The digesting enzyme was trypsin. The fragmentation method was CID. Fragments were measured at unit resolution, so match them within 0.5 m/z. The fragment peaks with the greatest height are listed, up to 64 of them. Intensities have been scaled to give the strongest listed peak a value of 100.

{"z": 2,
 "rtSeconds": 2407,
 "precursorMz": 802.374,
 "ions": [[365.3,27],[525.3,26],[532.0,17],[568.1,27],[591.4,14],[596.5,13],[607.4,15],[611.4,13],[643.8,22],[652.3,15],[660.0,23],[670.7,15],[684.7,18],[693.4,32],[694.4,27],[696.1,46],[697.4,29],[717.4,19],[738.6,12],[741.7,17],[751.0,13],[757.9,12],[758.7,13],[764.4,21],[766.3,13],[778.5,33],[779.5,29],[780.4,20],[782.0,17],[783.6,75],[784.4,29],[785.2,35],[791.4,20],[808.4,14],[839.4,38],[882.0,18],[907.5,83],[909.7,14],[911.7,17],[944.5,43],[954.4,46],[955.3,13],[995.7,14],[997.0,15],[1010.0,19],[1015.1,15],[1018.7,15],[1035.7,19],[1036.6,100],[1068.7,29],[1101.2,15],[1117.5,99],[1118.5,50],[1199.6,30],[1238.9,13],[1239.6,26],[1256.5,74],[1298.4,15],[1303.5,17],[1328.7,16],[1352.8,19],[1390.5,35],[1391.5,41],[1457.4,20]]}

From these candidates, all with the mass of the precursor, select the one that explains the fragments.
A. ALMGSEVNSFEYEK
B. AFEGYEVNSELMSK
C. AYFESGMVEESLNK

B
How many b and y ions match? 5 for A, 14 for B and 2 for C.

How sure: firm
Peak annotations:
365.3	y3
607.4	y5
808.4	y7
907.5	y8
1036.6	y9
1199.6	y10
1256.5	y11
693.4	y12(2+)
568.1	b5
697.4	b6
1239.6	b11
791.4	y7-17
778.5	b7-18